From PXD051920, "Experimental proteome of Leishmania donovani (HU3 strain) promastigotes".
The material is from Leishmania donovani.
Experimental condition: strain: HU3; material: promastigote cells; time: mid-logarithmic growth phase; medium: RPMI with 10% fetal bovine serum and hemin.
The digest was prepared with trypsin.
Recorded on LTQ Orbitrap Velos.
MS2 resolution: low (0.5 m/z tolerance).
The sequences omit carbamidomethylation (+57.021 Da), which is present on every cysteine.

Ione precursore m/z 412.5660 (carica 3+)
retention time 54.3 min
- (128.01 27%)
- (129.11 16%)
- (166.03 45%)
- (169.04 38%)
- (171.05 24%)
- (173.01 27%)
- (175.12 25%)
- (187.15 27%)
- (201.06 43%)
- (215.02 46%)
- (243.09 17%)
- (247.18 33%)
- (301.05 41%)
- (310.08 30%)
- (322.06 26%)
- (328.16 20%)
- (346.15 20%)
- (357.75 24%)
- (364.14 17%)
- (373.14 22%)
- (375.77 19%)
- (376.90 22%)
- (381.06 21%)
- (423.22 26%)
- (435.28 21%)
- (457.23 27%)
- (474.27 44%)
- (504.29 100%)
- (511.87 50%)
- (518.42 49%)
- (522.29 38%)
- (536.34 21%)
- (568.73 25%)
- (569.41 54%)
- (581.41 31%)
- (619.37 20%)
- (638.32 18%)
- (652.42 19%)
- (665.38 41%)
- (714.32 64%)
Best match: VTAHLPINQDK
Match confidence: confident
Modified residues: none | Molecular formula: C54H90N16O17 | Error: +7.4 ppm | Share of listed intensity explained: 38% | Bonds covered: 5 of 10 | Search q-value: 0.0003 | Residues the ladder does not order: A3-L5, N8-K11
Assignments:
- (128.01 27%) n/a
- (129.11 16%) n/a
- (166.03 45%) n/a
- (169.04 38%) n/a
- (171.05 24%) n/a
- (173.01 27%) a2
- (175.12 25%) n/a
- (187.15 27%) n/a
- (201.06 43%) b2
- (215.02 46%) n/a
- (243.09 17%) n/a
- (247.18 33%) n/a
- (301.05 41%) n/a
- (310.08 30%) b6^2
- (322.06 26%) n/a
- (328.16 20%) n/a
- (346.15 20%) y9^3
- (357.75 24%) y6^2 or b7-H2O^2
- (364.14 17%) n/a
- (373.14 22%) y3-NH3
- (375.77 19%) n/a
- (376.90 22%) n/a
- (381.06 21%) n/a
- (423.22 26%) n/a
- (435.28 21%) n/a
- (457.23 27%) n/a
- (474.27 44%) n/a
- (504.29 100%) y4
- (511.87 50%) n/a
- (518.42 49%) y9^2
- (522.29 38%) b5
- (536.34 21%) b10-H2O^2
- (568.73 25%) y10^2
- (569.41 54%) n/a
- (581.41 31%) n/a
- (619.37 20%) b6
- (638.32 18%) n/a
- (652.42 19%) n/a
- (665.38 41%) n/a
- (714.32 64%) y6